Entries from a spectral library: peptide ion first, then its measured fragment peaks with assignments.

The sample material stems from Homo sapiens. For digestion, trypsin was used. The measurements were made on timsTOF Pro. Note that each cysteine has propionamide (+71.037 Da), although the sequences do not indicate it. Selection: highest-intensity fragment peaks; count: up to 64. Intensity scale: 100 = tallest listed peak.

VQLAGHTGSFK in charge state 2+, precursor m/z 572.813
226.104 6
228.134 12 b2+
235.117 7
304.166 19
332.120 7
351.219 7
355.169 7
357.198 7
393.697 10 y8-H2O++
403.211 15
403.229 7
407.184 6
416.297 9
418.747 12
425.267 9
455.240 6
459.243 9 y9++
462.739 7
467.258 13
469.196 7
473.236 7
476.755 8
480.259 7
483.229 8
493.260 7
505.265 36
505.759 9
506.260 13
507.271 11
514.272 16 y10-H2O++
514.766 42 y10-NH3++
523.269 9 y10++
539.254 7
539.284 20 y5+
540.305 7
545.242 8
547.251 7
563.805 7 parent-H2O++
564.301 9 parent-NH3++
641.273 6
658.282 11
676.340 32 y6+
676.364 7
697.378 6
717.329 11
718.350 7
730.378 6
733.364 31 y7+
735.380 9
743.388 8
771.362 10
771.379 8
786.383 7 y8-H2O+
804.397 80 y8+
865.035 9
865.401 10
899.462 7 y9-H2O+
900.481 8
905.496 14
917.484 100 y9+
999.526 8
1028.518 7 y10-NH3+
1029.511 7
1045.542 8 y10+
Confidence in the match: 0.99

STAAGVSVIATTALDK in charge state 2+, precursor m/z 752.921
242.115 17 b3-H2O+
260.124 4 b3+
271.177 4
299.135 4
299.169 4 int(AAGV)
317.144 4
331.159 8 b4+
343.160 4
352.161 7
353.159 5
370.173 17 b5-H2O+
375.224 8 y3+
385.209 4
386.203 4
388.186 16 b5+
400.212 4
424.219 7
426.116 4
443.229 5
451.229 8
459.254 11 a6+
469.239 19 b6-H2O+
487.250 16 b6+
502.249 4
520.754 5
538.260 7
547.308 10 y5+
553.260 5
555.312 4
556.275 18 b7-H2O+
574.283 14 b7+
598.349 4
609.339 4
627.348 4
637.333 8
648.357 25 y6+
655.339 14 b8-H2O+
656.373 5
659.374 6
719.392 46 y7+
723.384 10
739.260 5
743.885 6
744.410 9
754.864 6
755.447 5
801.412 7
823.455 8
832.477 66 y8+
842.436 4
931.542 29 y9+
933.563 4
934.491 6
935.529 4
968.479 6
983.554 9
1018.577 100 y10+
1033.554 5
1074.508 9
1117.648 17 y11+
1174.668 43 y12+
1221.579 9
1245.698 13 y13+
1247.684 4
Confidence in the match: 0.99

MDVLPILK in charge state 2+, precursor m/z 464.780
197.131 5
247.078 4 b2+
260.196 10 y2+
261.156 4
261.205 6
270.146 7
272.139 4
273.123 4
273.159 8
296.236 5
324.228 20 int(LPI)
328.190 7 int(DVL)
329.221 4
338.203 4
344.135 4
344.150 11
356.224 4
369.798 7
370.213 7
387.814 12
390.199 4
402.204 9
402.244 12
411.224 10
413.185 4
424.306 5
425.242 4 int(DVLP)
429.238 8
437.201 4
440.781 4
441.282 4
443.211 7
457.232 21
457.288 4
459.172 4
462.158 4
467.662 4
470.334 100 y4+
472.266 4
474.291 14
486.275 4
499.257 28
503.288 4
515.330 22
528.305 11
535.697 4
556.294 4
556.431 4
559.343 7
565.405 7
573.383 4
583.420 33 y5+
589.320 16
628.303 4
682.488 31 y6+
684.371 5
687.475 5
701.411 25
702.405 51
703.393 4
797.511 68 y7+
814.449 15
831.504 4
832.493 9
Confidence in the match: 0.99